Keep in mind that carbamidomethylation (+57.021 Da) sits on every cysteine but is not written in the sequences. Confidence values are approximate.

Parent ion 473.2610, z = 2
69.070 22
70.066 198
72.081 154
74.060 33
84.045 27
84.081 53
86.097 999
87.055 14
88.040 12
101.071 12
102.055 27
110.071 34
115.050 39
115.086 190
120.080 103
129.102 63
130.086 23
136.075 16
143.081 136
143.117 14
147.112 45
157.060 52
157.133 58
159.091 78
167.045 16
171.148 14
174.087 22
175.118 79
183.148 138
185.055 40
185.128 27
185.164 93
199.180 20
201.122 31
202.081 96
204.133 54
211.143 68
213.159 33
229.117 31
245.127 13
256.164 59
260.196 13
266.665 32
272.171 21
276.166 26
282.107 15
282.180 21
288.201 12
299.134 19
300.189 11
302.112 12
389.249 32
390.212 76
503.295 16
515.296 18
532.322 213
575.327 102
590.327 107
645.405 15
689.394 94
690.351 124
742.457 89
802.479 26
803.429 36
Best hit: AAIDWLTR
Conf.: very strong, 99%
Next best: nothing close
PTMs: none
Molecular formula: C43H68N12O12
Matched intensity: 46%
Protein: Ubiquitin protein ligase E3 component n-recognin 4 (UBR4, A0A671TLH6)
Position in protein: 1525-1532
Measured neutral mass: 944.507 Da
Order not shown by the fragments: none
Ions assigned:
- Imm-T, 74.060
- Imm-L/I, 86.097
- Imm-D, 88.040
- a2+, 115.086
- b2+, 143.081
- int. AI-CO, 157.133
- Imm-W, 159.091
- y1+, 175.118
- int. AI, 185.128
- int. ID-CO, 201.122
- int. ID, 229.117
- b3+, 256.164
- y2+, 276.166
- int. DW, 302.112
- y3+, 389.249
- y4+, 575.327
- y5+, 690.351
Likely also present: AAIVSLWGK (2+), giving y1+ 147.112, y2+ 204.133, y3+ 390.212, y4+ 503.295, y5+ 590.327, y6+ 689.394, y7+ 802.479

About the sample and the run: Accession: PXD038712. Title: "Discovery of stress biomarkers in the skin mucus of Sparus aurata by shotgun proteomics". Sample origin: Sparus aurata. Experimental condition: material: skin mucus; treatment: repeated net-handling. The protease used was trypsin. What were the spectra measured on? Q Exactive.